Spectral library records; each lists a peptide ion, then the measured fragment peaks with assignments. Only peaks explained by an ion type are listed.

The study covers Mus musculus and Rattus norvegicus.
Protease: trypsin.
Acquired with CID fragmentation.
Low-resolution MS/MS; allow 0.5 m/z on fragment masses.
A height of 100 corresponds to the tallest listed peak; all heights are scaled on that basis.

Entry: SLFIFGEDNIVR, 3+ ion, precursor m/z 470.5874
173.0: 14.0 "a(2)"
175.0: 5.0 "y(1)"
201.0: 8.6 "b(2)"
274.1: 32.8 "y(2)"
308.7: 4.2 "y(5)^2"
348.1: 31.5 "b(3)"
387.2: 12.9 "y(3)"
401.7: 15.1 "y(7)^2"
433.2: 12.4 "a(4)"
475.3: 6.8 "y(8)^2"
484.3: 2.6 "y(4)-NH3"
501.3: 15.6 "y(4)"
512.2: 2.5 "b(9)^2"
531.8: 14.9 "y(9)^2"
568.8: 14.9 "b(10)^2"
596.5: 20.6 "y(10)-H2O^2"
599.3: 7.1 "y(5)-NH3"
605.3: 100.0 "y(10)^2"
608.3: 13.8 "b(5)"
616.3: 16.1 "y(5)"
665.3: 2.8 "b(6)"
745.3: 2.8 "y(6)"
794.4: 3.4 "b(7)"
802.4: 8.2 "y(7)"
949.5: 7.9 "y(8)"
1023.5: 11.3 "b(9)"
Reliability: 99%